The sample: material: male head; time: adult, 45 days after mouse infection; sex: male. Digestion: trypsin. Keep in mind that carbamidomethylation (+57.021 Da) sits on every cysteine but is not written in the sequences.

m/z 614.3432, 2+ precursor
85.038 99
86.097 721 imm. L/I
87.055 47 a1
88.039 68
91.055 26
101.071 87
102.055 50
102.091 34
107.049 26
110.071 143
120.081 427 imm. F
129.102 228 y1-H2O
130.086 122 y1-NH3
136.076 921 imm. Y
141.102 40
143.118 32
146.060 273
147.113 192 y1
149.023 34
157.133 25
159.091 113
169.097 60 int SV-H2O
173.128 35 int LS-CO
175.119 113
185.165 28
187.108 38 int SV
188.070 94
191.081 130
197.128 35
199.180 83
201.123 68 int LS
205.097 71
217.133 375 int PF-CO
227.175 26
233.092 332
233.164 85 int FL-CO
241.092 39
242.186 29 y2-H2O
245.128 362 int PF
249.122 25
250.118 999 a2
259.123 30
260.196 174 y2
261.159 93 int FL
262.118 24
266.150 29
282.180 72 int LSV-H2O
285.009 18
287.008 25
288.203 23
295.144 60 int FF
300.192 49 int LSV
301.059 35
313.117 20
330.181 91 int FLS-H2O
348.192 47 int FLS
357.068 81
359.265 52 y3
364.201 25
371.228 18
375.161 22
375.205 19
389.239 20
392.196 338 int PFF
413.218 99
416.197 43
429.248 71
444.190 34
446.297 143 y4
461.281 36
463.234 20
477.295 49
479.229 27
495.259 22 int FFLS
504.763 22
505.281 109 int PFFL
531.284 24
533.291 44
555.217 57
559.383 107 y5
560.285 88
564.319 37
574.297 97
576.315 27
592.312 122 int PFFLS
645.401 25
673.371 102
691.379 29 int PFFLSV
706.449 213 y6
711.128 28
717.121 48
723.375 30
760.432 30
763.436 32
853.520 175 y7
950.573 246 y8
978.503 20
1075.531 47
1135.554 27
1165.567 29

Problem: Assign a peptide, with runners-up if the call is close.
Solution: NYPFFLSVLK
ID confidence: almost certain

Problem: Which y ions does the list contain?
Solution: y1, y2, y3, y4, y5, y6, y7 and y8.